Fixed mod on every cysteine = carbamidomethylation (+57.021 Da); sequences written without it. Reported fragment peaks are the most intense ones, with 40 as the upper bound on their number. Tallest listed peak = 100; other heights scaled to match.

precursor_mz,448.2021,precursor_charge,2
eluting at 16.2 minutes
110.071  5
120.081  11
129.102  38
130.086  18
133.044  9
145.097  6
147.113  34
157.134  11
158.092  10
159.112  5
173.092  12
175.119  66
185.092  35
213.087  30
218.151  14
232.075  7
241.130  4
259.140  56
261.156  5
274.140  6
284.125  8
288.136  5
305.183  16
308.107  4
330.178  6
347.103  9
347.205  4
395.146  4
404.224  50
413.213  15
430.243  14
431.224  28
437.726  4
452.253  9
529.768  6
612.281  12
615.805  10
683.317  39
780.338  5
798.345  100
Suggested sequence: PDACFSAK
P(correct): 0.99
Other possibilities: n/a
PTMs: only the fixed ones
Molecular formula: C38H58N10O13S
Calculated monoisotopic mass: 894.3906 Da
Precursor mass error: -1.0 ppm
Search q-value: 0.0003
Termini: one end was not made by the enzyme
Peak identities:
y7	798.35
y6	683.32
y1-H2O	129.10
a2	185.09
y1	147.11
b2	213.09
y1-NH3	130.09
y3	305.18
y2	218.15
y5	612.28
Imm-F	120.08
y4	452.25
int DAC	347.10
Imm-C(cam)	133.04
b3	284.13
int AC	232.08
y7-H2O	780.34
int CF	308.11

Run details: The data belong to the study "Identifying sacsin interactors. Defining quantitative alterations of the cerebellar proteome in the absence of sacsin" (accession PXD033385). The study's record names Homo sapiens and Mus musculus. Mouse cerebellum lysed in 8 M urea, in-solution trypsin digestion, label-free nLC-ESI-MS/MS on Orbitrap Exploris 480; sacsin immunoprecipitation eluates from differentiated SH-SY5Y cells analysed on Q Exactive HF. The sample: strain: C57BL/6; material: cerebellum; genotype: Sacs knockout; extract: whole tissue lysate (8 M urea); method: Orbitrap Exploris 480. Enzyme used for proteolysis: trypsin. Fragmentation mode: HCD.